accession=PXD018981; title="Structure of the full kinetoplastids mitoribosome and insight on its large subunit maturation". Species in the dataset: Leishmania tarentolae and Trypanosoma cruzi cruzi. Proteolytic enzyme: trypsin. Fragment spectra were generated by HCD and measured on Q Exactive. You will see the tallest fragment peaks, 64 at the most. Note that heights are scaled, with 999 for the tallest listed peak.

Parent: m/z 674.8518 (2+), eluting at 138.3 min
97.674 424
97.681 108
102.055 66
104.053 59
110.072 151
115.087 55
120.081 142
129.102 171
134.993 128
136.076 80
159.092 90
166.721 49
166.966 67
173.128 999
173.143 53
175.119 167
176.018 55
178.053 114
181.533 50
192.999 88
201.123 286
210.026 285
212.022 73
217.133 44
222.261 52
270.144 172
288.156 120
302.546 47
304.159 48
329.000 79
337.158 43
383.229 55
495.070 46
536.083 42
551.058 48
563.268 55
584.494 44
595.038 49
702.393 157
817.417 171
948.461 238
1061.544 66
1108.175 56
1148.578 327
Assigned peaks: y(1) 175.12 | y(2) 304.16 | y(5) 702.39 | y(6) 817.42 | y(7) 948.46 | y(8) 1061.54 | y(9) 1148.58 | b(2) 201.12 | b(3) 288.16 | b(3)-H2O 270.14 | b(4)-H2O 383.23 | a(2) 173.13 | immonium E 102.06 | immonium M 104.05 | immonium W 159.09
Proposed sequence: SISLMDWVLER (secure, 99%)
Theoretical neutral mass: 1347.6857 Da
Cleavages seen: 7 of 10
Protein's organism: Leishmania tarentolae
Stretches of unproven order: S1-I2, W7-L9